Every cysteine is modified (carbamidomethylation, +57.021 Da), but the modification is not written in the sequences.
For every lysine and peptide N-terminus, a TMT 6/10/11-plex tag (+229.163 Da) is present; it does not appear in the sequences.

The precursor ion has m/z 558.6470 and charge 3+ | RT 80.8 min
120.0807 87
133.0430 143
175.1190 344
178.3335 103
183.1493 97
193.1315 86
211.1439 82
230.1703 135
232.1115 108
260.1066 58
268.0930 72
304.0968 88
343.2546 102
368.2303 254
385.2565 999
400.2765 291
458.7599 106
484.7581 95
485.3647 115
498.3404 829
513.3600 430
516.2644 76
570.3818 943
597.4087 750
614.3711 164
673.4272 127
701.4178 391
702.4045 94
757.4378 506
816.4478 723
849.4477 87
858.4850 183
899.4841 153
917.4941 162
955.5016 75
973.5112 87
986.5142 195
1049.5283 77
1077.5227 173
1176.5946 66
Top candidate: LGIGMDTCVIPLR - 99%
Modified residues: only the fixed ones | Chemical formula: C70[13C]4H129N18[15N]O20S2 | Calculated mass: 1672.9207 Da | Error: -0.9 ppm | Explained intensity: 89% | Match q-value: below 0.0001 | From protein: Selenide, water dikinase 1 (SEPHS1, P49903) | Residues: 64-76 | Taxon: Homo sapiens | Observed mass: 1672.919 Da
Matched peaks:
y3 385.2565
b4 570.3818
y4 498.3404
y5 597.4087
b6 816.4478
y6 757.4378
b3 513.3600
b5 701.4178
y1 175.1190
b2 400.2765
y3-NH3 368.2303
y7 858.4850
b8 1077.5227
b7 917.4941
b7-H2O 899.4841
imm(C(cam)) 133.0430
whole tag 230.1703
a5 673.4272
a3 485.3647
internal CV-CO 232.1115
b1 343.2546
internal IP-CO 183.1493
internal GMD 304.0968
y8 973.5112
y3++ 193.1315
internal IP 211.1439
a8 1049.5283
y8-H2O 955.5016
b9 1176.5946
internal CV 260.1066

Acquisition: The sample material stems from Homo sapiens. The digest was prepared with trypsin. Acquisition: HCD on Orbitrap Fusion Lumos.